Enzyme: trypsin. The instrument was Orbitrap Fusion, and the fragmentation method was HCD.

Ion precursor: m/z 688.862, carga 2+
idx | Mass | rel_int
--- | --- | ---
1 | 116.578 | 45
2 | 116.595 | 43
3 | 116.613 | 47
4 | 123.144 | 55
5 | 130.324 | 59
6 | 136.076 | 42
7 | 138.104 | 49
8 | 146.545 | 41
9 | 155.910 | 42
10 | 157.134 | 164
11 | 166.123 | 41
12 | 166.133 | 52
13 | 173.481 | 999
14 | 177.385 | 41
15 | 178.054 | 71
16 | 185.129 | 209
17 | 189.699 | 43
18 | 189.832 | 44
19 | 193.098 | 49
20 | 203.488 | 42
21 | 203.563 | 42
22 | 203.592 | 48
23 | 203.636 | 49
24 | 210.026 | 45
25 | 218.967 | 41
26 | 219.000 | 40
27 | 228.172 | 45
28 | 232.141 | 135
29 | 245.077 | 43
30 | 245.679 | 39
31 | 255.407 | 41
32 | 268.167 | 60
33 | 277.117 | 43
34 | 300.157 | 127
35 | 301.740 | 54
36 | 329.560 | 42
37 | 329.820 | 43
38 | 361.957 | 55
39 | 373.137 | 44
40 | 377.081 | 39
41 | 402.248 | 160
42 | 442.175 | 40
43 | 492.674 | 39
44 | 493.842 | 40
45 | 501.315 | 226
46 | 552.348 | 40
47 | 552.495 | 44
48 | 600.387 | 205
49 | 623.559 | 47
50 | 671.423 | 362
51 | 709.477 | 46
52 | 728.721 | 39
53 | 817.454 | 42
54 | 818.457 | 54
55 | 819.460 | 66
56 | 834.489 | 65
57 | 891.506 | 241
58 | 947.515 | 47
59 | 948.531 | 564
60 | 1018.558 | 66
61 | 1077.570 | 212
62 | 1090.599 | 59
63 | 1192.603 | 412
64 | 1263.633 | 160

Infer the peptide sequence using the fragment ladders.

The uncharged mass of the precursor at m/z 688.862 (2+) is 1375.709 Da.

We read the y series from the C-terminus, starting from water plus a proton (19.018):
y2 232.141: +213.123 = a gap, perhaps G + R, or N + V
y4 402.248: +170.107 = a gap, perhaps A + V, or G + L/I
y5 501.315: +99.067 = V
y6 600.387: +99.072 = V
y7 671.423: +71.036 = A
y8 834.489: +163.066 = Y
y9 891.506: +57.017 = G
y10 948.531: +57.025 = G
y11 1077.570: +129.039 = E
y12 1192.603: +115.033 = D
y13 1263.633: +71.030 = A
Spacing between the final y ion and MH+: 113.08 = L/I

b ladder as read from the N-terminus, with a proton (1.007) as the base:
b2 185.129: +184.122 = a gap, perhaps A + L/I
b3 300.157: +115.028 = D

What the steps support is LADEGGYAVV<170.107><213.123>; they leave the rest open. Leu and Ile weigh the same, so both are written L.

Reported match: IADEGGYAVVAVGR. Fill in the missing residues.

170.107 = AV (calculated 170.106)
213.123 = GR (calculated 213.123)
Total: 1375.710 Da calculated, 1375.709 Da from the precursor.

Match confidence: very high
What each peak is: y2 +GR at 232.141 | y4 +AV at 402.248 | y5 +V at 501.315 | y6 +V at 600.387 | y7 +A at 671.423 | y8 +Y at 834.489 | y9 +G at 891.506 | y10 +G at 948.531 | y11 +E at 1077.570 | y12 +D at 1192.603 | y13 +A at 1263.633 | b2 +IA at 185.129 | b3 +D at 300.157 | y8-NH3 at 817.454 | a2 at 157.134 | int(DE) at 245.077 | int(ADEG) at 373.137 | imm Y at 136.076